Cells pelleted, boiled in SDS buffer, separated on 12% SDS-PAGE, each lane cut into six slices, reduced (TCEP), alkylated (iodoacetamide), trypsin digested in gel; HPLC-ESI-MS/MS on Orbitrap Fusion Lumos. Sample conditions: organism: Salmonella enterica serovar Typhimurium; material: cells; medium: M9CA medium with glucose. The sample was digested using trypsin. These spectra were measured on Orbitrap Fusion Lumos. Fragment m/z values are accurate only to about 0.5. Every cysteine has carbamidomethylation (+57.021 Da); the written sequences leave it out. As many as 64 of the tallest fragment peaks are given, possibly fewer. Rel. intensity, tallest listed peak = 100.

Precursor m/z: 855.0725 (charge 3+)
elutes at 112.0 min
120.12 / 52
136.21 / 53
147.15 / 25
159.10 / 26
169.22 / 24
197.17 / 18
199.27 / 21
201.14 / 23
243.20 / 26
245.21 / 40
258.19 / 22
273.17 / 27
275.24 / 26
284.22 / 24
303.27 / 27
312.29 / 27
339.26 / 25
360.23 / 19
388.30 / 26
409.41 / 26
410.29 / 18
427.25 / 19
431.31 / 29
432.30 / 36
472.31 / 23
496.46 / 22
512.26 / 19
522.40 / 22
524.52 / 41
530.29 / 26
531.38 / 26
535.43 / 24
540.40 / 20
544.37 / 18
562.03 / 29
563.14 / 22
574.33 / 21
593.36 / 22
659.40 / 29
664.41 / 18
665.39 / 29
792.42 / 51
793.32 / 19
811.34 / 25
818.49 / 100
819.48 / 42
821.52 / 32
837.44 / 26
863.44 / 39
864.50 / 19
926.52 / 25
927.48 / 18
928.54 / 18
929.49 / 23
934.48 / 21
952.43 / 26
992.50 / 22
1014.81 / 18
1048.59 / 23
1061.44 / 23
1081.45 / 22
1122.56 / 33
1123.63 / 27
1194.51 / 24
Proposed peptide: (+26)-VFSSTEDAESIFDYQPWFIQK [0.85]
Modified residues: an acetaldehyde adduct on the N-terminus
Error: +0.1 ppm
Share of listed intensity explained: 46%
Cleavages seen: 11 of 20
Observed mass: 2562.196 Da
Fragment matches: {"immonium F": 120.12, "immonium Y": 136.21, "y(1)": 147.15, "immonium W": 159.10, "a(2)": 245.21, "y(2)-NH3": 258.19, "b(2)": 273.17, "y(2)": 275.24, "b(3)": 360.23, "y(3)": 388.30, "b(8) 2+": 432.30, "b(5)-H2O": 530.29, "y(4)": 535.43, "b(10) 2+": 540.40, "b(6)-H2O": 659.40, "b(7)": 792.42, "b(7) 13C": 793.32, "y(6)": 818.49, "y(6) 13C": 819.48, "b(8)": 863.44, "b(8) 13C": 864.50, "y(7)-H2O": 928.54, "y(7)-NH3": 929.49, "b(9)": 992.50, "b(10)-H2O": 1061.44}